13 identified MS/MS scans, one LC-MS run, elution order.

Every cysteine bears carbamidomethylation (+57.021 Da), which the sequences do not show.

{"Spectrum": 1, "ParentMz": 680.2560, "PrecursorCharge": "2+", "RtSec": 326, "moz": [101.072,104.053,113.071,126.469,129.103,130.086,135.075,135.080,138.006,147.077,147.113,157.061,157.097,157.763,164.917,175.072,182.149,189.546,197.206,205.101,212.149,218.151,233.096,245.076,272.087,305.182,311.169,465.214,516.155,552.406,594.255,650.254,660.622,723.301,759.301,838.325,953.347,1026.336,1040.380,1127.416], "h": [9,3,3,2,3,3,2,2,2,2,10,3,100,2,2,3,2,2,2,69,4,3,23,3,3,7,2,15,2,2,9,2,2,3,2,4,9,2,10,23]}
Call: TMSSDDEECSAK [99%]
Modified residues: only the fixed ones | Theoretical neutral mass: 1358.4966 Da | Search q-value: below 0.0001 | Species: Mus musculus | Order not shown by the fragments: T1-M2
Fragment matches: a(2) (205.101) | b(2) (233.096) | y(10) (1127.416) | y(4) (465.214) | y(1) (147.113) | y(9) (1040.380) | y(8) (953.347) | y(5) (594.255) | y(3) (305.182) | y(7) (838.325) | y(6) (723.301) | immonium M (104.053) | y(1)-H2O (129.103) | y(1)-NH3 (130.086) | SS-H2O internal (157.061) | SS internal (175.072) | DE internal (245.076) | y(2) (218.151) | SS-CO internal (147.077)

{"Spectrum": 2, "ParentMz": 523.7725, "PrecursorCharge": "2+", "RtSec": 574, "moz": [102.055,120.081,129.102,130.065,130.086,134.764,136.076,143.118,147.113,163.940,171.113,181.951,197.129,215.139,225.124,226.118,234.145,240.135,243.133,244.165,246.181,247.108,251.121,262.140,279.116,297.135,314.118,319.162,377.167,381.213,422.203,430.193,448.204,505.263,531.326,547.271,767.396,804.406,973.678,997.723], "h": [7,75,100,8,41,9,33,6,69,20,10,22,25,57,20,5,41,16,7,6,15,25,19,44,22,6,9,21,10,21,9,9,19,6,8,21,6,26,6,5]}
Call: ELGLEKDDK [99%]
Modified residues: none | Theoretical neutral mass: 1045.5292 Da | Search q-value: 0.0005 | Species: Mus musculus | Order not shown by the fragments: E1-L2, G3-E5
Fragment matches: y(1)-H2O (129.102) | y(1) (147.113) | a(2) (215.139) | y(2) (262.140) | y(1)-NH3 (130.086) | y(7) (804.406) | b(2)-H2O (225.124) | y(3) (377.167) | a(1) (102.055) | b(2) (243.133) | y(4) (505.263) | b(7)-H2O (767.396)

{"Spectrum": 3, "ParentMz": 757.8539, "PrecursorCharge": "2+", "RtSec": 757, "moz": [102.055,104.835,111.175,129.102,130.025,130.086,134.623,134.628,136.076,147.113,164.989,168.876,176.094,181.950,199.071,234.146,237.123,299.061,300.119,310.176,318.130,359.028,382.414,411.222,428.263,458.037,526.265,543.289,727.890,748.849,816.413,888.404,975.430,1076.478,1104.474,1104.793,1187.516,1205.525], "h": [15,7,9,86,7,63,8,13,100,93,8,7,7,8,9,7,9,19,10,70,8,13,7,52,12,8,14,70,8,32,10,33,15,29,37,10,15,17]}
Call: RSIADSEESETYK [99%]
Modified residues: none | Theoretical neutral mass: 1513.6896 Da | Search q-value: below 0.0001 | Species: Mus musculus | Order not shown by the fragments: R1-A4, S6-E8
Fragment matches: immonium Y (136.076) | y(1) (147.113) | y(1)-H2O (129.102) | y(2) (310.176) | b(5) (543.289) | y(1)-NH3 (130.086) | y(3) (411.222) | b(10) (1104.474) | b(8) (888.404) | precursor-H2O²⁺ (748.849) | a(10) (1076.478) | b(11) (1205.525) | immonium E (102.055) | b(9) (975.430) | b(11)-H2O (1187.516) | b(5)-NH3 (526.265) | b(4) (428.263) | SET-H2O internal (300.119) | SET internal (318.130)

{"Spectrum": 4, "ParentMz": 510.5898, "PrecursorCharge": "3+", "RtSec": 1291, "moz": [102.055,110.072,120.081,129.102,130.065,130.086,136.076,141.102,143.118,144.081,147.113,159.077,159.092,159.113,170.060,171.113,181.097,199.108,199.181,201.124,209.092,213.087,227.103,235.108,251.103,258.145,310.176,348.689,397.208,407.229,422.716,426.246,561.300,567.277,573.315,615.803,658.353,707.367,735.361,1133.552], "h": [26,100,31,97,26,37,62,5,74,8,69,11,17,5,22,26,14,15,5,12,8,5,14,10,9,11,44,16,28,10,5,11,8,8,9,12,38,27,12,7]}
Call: GLEPPEEEKNPYK [99%]
Modified residues: none | Theoretical neutral mass: 1528.7409 Da | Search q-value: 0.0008 | Species: Mus musculus | Order not shown by the fragments: G1-L2, P5-N10
Fragment matches: y(1)-H2O (129.102) | a(2) (143.118) | y(1) (147.113) | immonium Y (136.076) | y(2) (310.176) | y(1)-NH3 (130.086) | b(4) (397.208) | immonium E (102.055) | b(2) (171.113) | y(10)²⁺ (615.803) | y(3) (407.229) | y(9)²⁺ (567.277) | y(9) (1133.552)

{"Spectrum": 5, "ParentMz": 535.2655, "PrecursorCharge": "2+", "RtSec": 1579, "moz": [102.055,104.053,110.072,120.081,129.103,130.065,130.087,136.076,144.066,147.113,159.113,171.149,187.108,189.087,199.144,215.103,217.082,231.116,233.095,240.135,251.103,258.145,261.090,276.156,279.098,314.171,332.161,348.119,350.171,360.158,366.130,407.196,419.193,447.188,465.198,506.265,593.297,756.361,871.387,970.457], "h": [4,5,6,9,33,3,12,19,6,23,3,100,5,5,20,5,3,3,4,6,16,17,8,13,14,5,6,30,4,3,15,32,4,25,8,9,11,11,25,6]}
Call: VVDYSVMEK [99%]
Modified residues: none | Theoretical neutral mass: 1068.5161 Da | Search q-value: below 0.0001 | Species: Mus musculus | Order not shown by the fragments: none
Fragment matches: a(2) (171.149) | y(1)-H2O (129.103) | y(3) (407.196) | DYS-H2O internal (348.119) | y(7) (871.387) | SVME internal (447.188) | y(1) (147.113) | b(2) (199.144) | immonium Y (136.076) | y(2)-H2O (258.145) | YS internal (251.103) | DYS internal (366.130) | DY internal (279.098) | y(2) (276.156) | y(1)-NH3 (130.087) | y(6) (756.361) | y(5) (593.297) | y(4) (506.265) | ME internal (261.090) | VDYS internal (465.198) | YSV-H2O internal (332.161) | y(8) (970.457) | SV internal (187.108) | b(3) (314.171) | immonium M (104.053) | VD internal (215.103) | immonium E (102.055) | ME-CO internal (233.095) | YSV internal (350.171) | VM internal (231.116) | VME internal (360.158) | SV-CO internal (159.113)

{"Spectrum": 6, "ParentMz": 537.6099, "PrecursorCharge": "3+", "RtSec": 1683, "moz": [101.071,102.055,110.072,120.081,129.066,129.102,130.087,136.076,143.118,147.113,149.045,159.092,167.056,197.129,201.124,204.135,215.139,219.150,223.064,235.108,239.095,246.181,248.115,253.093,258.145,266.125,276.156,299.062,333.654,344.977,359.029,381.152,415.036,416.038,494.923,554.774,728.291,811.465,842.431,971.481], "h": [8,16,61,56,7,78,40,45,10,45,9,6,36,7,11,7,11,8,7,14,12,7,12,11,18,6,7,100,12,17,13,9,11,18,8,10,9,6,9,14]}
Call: GAHDIETRLNEVEK [90%]
Modified residues: none | Theoretical neutral mass: 1609.8060 Da | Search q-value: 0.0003 | Species: Mus musculus | Order not shown by the fragments: G1-A2, I5-V12
Fragment matches: y(1)-H2O (129.102) | immonium H (110.072) | y(1) (147.113) | y(1)-NH3 (130.087) | y(2)-H2O (258.145) | immonium E (102.055) | b(3)-H2O (248.115) | b(4) (381.152) | y(12)³⁺ (494.923) | a(2) (101.071) | b(2) (129.066) | y(2) (276.156) | b(3) (266.125)

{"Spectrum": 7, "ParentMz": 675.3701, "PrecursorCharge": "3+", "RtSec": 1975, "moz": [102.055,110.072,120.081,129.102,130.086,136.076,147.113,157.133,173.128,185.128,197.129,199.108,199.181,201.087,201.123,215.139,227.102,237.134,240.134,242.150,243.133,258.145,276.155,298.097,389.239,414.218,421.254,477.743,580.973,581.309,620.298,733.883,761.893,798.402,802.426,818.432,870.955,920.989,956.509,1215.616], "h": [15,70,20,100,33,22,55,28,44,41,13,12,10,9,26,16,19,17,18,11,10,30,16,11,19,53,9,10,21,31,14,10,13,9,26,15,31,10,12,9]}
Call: IAVHCTVRGAKAEEILEK [90%]
Modified residues: only the fixed ones | Theoretical neutral mass: 2023.0884 Da | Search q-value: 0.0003 | Species: Mus musculus | Order not shown by the fragments: I1-A2, C5-E14
Fragment matches: y(1)-H2O (129.102) | immonium H (110.072) | y(1) (147.113) | TV-CO internal (173.128) | b(2) (185.128) | y(1)-NH3 (130.086) | y(15)²⁺ (870.955) | y(15)³⁺+i (581.309) | y(2)-H2O (258.145) | a(2) (157.133) | TV internal (201.123) | y(14)²⁺ (802.426) | y(15)³⁺ (580.973) | y(3) (389.239) | VH internal (237.134) | EI-CO internal (215.139) | y(2) (276.155) | immonium E (102.055) | b(15)²⁺ (818.432) | b(14)²⁺ (761.893) | HC internal (298.097) | EI internal (243.133) | AE internal (201.087) | b(4) (421.254)

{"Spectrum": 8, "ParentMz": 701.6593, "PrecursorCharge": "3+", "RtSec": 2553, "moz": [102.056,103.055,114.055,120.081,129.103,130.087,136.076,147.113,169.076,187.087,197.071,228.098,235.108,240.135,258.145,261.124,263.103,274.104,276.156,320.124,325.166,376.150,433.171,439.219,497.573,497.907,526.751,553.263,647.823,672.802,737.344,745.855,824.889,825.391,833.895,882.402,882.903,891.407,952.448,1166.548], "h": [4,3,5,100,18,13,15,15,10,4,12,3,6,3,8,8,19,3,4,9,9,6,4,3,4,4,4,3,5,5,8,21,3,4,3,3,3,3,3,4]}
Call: MAFDGTWKVDRNENYEK [90%]
Modified residues: none | Theoretical neutral mass: 2101.9527 Da | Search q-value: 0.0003 | Species: Mus musculus | Order not shown by the fragments: M1-W7, V9-D10, R11-E13
Fragment matches: immonium F (120.081) | FD internal (263.103) | y(1)-H2O (129.103) | y(1) (147.113) | immonium Y (136.076) | y(1)-NH3 (130.087) | FDG internal (320.124) | y(2)-H2O (258.145) | FD-CO internal (235.108) | y(10)²⁺ (647.823) | y(2) (276.156) | y(9) (1166.548) | immonium E (102.056) | y(7) (952.448) | DGT internal (274.104) | y(4) (553.263) | y(3) (439.219)

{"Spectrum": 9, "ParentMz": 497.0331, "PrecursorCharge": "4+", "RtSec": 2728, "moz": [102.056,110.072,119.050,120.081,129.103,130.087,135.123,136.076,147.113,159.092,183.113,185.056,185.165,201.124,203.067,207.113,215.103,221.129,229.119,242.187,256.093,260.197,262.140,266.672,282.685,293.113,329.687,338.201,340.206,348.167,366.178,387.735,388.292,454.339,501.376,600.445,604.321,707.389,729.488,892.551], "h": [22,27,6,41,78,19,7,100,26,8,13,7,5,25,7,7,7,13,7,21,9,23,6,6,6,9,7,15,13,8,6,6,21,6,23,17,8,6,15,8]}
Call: EVHKQVVDSAYEVIKLK [99%]
Modified residues: none | Theoretical neutral mass: 1984.0993 Da | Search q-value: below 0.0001 | Species: Mus musculus | Order not shown by the fragments: E1-V2, K4-A10
Fragment matches: immonium Y (136.076) | y(1)-H2O (129.103) | immonium H (110.072) | y(1) (147.113) | a(2) (201.124) | y(2) (260.197) | y(4) (501.376) | a(1) (102.056) | y(3) (388.292) | y(2)-H2O (242.187) | y(1)-NH3 (130.087) | y(5) (600.445) | y(6) (729.488) | YE internal (293.113) | b(3)-H2O (348.167) | y(7) (892.551) | b(5)-H2O (604.321) | DS-H2O internal (185.056) | DS internal (203.067) | b(2) (229.119) | VD internal (215.103) | b(3) (366.178) | VIKL internal (454.339)

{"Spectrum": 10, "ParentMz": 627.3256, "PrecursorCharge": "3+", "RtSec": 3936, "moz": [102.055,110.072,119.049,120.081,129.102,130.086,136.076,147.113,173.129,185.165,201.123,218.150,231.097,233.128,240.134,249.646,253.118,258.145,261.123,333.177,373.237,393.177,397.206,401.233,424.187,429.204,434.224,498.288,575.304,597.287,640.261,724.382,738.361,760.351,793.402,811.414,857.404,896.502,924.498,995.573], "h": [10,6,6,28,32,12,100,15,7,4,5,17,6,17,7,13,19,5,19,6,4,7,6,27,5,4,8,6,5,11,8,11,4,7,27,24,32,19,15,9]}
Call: RMLPPESLVPYYTDAK [99%]
Modified residues: none | Theoretical neutral mass: 1878.9550 Da | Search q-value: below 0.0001 | Species: Mus musculus | Order not shown by the fragments: R1-L3, P5-E6
Fragment matches: immonium Y (136.076) | y(7) (857.404) | y(1)-H2O (129.102) | b(3) (401.233) | b(7)-H2O (793.402) | b(7) (811.414) | a(8) (896.502) | PY internal (261.123) | y(2) (218.150) | PY-CO internal (233.128) | b(8) (924.498) | y(1) (147.113) | b(4)²⁺ (249.646) | y(1)-NH3 (130.086) | b(6) (724.382) | y(5) (597.287) | immonium E (102.055) | y(4) (434.224) | PYYTD internal (640.261) | SL-CO internal (173.129) | y(6) (760.351) | y(3) (333.177) | b(7)-H2O²⁺ (397.206) | b(4) (498.288) | SL internal (201.123) | PYY internal (424.187) | y(7)²⁺ (429.204) | a(3) (373.237)

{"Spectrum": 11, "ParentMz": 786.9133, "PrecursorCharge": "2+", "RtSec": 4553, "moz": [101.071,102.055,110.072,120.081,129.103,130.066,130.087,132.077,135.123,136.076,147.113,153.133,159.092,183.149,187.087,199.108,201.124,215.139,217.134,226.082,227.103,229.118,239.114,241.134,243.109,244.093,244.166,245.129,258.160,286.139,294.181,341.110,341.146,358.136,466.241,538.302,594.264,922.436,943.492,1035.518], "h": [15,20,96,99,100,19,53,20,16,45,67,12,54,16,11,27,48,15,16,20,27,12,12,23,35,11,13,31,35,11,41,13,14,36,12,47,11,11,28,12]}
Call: NQDVHTINLPFFK [99%]
Modified residues: none | Theoretical neutral mass: 1571.8096 Da | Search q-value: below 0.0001 | Species: Mus musculus | Order not shown by the fragments: N1-Q2, V4-H5, T6-N8, P10-F11
Fragment matches: y(1)-H2O (129.103) | immonium F (120.081) | immonium H (110.072) | y(1) (147.113) | y(1)-NH3 (130.087) | y(4) (538.302) | y(2) (294.181) | b(3) (358.136) | b(2) (243.109) | PF internal (245.129) | b(2)-NH3 (226.082) | PF-CO internal (217.134) | immonium Q (101.071) | TI internal (215.139) | b(3)-NH3 (341.110) | b(9) (1035.518) | HTIN internal (466.241) | HT internal (239.114) | b(8) (922.436) | b(5) (594.264) | QD internal (244.093)

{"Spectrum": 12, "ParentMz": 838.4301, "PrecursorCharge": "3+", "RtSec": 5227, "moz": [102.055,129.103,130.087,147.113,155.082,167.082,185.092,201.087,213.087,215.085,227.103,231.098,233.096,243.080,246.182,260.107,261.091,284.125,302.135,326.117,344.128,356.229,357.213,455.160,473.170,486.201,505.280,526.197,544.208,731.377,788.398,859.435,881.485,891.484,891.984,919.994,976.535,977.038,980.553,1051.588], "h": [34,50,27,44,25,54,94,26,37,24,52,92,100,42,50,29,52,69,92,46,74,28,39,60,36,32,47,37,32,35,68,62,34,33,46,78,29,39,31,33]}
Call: EMTEALGPGTIRDLAVAGPEMQVK [90%]
Modified residues: none | Theoretical neutral mass: 2512.2665 Da | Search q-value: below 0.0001 | Species: Mus musculus | Order not shown by the fragments: E1-M2, T3-A5, P8-V16, P19-E20, M21-Q22
Fragment matches: a(2) (233.096) | TEA internal (302.135) | TE internal (231.098) | y(18)²⁺ (919.994) | b(3)-H2O (344.128) | GPE internal (284.125) | y(7) (788.398) | y(8) (859.435) | PE internal (227.103) | b(2) (261.091) | y(2) (246.182) | y(1)-H2O (129.103) | y(4) (505.280) | y(17)²⁺+i (891.984) | y(1) (147.113) | b(2)-H2O (243.080) | y(3)-NH3 (357.213) | y(19)²⁺+i (977.038) | TE-H2O internal (213.087) | b(4)-H2O (473.170) | y(6) (731.377) | a(1) (102.055) | y(17)²⁺ (891.484) | b(5)-H2O (544.208) | PEMQ internal (486.201) | MQ internal (260.107) | y(19)²⁺ (976.535) | y(3)-H2O (356.229) | y(1)-NH3 (130.087) | EA internal (201.087) | GP internal (155.082)

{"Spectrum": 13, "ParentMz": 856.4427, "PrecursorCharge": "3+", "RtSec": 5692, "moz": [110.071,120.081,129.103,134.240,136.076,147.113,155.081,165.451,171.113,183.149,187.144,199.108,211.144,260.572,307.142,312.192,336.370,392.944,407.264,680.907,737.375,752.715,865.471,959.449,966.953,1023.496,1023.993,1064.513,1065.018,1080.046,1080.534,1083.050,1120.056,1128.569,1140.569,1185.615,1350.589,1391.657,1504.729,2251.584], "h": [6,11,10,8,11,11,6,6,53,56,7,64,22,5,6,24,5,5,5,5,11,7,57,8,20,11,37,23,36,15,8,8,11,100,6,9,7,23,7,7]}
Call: TPIPILTYQGRSMEDARAFLCK [90%]
Modified residues: only the fixed ones | Theoretical neutral mass: 2566.3036 Da | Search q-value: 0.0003 | Species: Mus musculus | Order not shown by the fragments: T1-P2, T7-D15, A16-L20
Fragment matches: y(19)²⁺ (1128.569) | b(2) (199.108) | y(7) (865.471) | PI-CO internal (183.149) | a(2) (171.113) | b(3) (312.192) | PI internal (211.144) | y(16)²⁺ (966.953) | y(18)²⁺ (1080.046) | y(17)²⁺ (1023.496) | y(19)-NH3²⁺ (1120.056) | immonium F (120.081) | y(1) (147.113) | immonium Y (136.076) | y(1)-H2O (129.103) | y(19)³⁺ (752.715) | y(2) (307.142)

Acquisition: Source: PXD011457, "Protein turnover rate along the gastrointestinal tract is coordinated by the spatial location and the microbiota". The sample material stems from Mus musculus. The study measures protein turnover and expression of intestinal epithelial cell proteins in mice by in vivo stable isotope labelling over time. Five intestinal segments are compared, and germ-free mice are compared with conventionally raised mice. Conditions of this sample: fraction: SAX fraction pH 3. Peptides were produced with trypsin as the protease. Fragmentation: HCD.